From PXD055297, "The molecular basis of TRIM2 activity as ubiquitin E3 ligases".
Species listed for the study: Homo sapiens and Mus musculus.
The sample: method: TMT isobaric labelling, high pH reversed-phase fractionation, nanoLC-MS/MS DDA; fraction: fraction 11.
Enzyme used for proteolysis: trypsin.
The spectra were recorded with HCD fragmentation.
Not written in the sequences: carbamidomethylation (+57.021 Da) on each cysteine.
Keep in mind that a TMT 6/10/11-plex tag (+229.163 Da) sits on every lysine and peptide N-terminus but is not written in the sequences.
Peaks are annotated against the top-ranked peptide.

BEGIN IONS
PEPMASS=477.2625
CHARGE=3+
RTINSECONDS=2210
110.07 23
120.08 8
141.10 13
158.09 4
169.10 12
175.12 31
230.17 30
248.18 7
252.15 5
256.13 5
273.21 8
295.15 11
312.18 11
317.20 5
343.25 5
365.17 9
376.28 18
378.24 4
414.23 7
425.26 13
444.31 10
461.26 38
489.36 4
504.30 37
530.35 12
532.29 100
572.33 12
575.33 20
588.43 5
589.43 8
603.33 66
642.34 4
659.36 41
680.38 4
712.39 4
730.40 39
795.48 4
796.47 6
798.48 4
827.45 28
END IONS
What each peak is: y1 = 175.12, y2 = 312.18, y3 = 425.26, y4 = 572.33, y5 = 659.36, y6 = 730.40, y7 = 827.45, y7^2 = 414.23, b1 = 317.20, b3 = 461.26, b4 = 532.29, b5 = 603.33, y1-17 = 158.09, y2-17 = 295.15, y5-17 = 642.34, y6-18 = 712.39, a4 = 504.30, a5 = 575.33, internal AP-28 = 141.10, internal AP = 169.10, internal PAS = 256.13, imm H = 110.07, imm F = 120.08, tag ion = 230.17
Peptide: SSGAAPASFLHR - 99%
Chemical formula: C60[13C]4H101N18[15N]O18 | Monoisotopic mass: 1428.7677 Da | Bonds covered: 10 of 11 | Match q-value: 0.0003 | Protein match: Inactive hydroxysteroid dehydrogenase-like protein 1 (Hsdl1, Q8BTX9) | Cleavage: one end was not made by the enzyme | Order not shown by the fragments: S2-G3